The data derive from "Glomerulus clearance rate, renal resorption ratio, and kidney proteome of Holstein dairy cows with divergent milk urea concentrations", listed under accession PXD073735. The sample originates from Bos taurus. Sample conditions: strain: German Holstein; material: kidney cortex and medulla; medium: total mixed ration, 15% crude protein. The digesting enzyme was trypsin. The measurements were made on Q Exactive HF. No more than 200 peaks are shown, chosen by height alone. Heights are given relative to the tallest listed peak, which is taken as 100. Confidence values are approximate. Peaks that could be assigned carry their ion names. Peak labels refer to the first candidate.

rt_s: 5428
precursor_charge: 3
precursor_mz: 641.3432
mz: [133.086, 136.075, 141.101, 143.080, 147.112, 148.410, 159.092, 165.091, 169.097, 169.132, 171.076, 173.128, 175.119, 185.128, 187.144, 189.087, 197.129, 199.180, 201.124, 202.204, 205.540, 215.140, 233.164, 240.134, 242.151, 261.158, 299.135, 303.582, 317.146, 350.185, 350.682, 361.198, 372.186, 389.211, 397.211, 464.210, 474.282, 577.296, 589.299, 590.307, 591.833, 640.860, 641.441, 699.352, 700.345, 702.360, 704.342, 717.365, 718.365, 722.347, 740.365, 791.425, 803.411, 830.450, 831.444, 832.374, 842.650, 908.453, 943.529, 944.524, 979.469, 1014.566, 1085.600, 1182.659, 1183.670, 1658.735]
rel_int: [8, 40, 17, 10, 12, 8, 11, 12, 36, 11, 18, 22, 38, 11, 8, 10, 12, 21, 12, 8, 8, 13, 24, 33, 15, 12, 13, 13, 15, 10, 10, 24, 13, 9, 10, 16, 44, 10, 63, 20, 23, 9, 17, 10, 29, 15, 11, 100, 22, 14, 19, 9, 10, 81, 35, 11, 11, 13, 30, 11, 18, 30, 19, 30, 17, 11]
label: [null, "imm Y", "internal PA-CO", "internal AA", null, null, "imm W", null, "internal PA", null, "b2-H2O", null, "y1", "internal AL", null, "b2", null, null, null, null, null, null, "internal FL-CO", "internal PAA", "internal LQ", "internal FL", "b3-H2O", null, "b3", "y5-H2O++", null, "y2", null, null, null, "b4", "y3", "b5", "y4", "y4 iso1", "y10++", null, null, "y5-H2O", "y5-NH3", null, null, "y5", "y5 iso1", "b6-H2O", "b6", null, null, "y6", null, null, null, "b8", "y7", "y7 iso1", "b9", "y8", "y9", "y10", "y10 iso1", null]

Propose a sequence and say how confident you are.
STQFLYPAALLQDLWR - very high, 99%